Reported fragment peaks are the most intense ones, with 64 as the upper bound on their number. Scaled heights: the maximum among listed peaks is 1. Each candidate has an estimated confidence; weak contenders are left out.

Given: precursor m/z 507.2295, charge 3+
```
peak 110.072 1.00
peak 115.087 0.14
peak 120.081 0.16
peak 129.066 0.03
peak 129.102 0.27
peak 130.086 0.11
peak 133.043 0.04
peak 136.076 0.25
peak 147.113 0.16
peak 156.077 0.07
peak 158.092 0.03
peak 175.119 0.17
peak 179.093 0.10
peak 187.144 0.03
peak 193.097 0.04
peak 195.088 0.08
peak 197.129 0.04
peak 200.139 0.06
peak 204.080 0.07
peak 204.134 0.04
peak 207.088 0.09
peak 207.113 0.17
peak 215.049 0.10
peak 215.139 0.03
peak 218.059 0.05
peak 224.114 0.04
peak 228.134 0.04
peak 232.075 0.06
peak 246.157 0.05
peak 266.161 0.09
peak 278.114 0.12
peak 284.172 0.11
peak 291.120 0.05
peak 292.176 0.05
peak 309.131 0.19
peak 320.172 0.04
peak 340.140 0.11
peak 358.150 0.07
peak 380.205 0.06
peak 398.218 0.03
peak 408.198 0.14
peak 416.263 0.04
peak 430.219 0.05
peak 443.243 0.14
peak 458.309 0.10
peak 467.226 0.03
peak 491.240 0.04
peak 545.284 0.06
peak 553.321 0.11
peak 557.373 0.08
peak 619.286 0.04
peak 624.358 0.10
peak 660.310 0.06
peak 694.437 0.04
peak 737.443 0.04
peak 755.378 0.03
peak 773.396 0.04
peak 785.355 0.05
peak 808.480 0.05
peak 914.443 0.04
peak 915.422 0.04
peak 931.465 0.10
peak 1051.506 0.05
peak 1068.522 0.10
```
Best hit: AC[+57.0215]GYHGTLDFNHK (prob. 0.99)
Modified residues: carbamidomethylation on C2
Chemical formula: C66H94N20O20S
Monoisotopic mass: 1518.6674 Da
Precursor mass error: -0.5 ppm
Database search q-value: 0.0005
Observed mass: 1518.667 Da
Order not fixed by the main ion series: A1-C2, G3-Y4, G6-T7
Assignments:
| m/z | ion |
|---|---|
| 110.072 | imm. H |
| 120.081 | imm. F |
| 129.102 | y1-18 |
| 130.086 | y1-17 |
| 133.043 | imm. C(cam) |
| 136.076 | imm. Y |
| 147.113 | y1 |
| 187.144 | internal TL-28 |
| 195.088 | internal HG |
| 197.129 | internal TL-18 |
| 204.080 | a2 |
| 215.139 | internal TL |
| 218.059 | internal C[+57.0215]G |
| 232.075 | b2 |
| 266.161 | y2-18 |
| 284.172 | y2 |
| 358.150 | internal GYH |
| 380.205 | y3-18 |
| 398.218 | y3 |
| 545.284 | y4 |
| 660.310 | y5 |
| 755.378 | y6-18 |
| 773.396 | y6 |
| 914.443 | y8-17 |
| 931.465 | y8 |
| 1051.506 | y9-17 |
| 1068.522 | y9 |

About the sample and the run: Species in the dataset: Spodoptera frugiperda and Trichoplusia ni. Digestion protease: trypsin. Charge deconvolution was applied to those fragments whose charge was readable.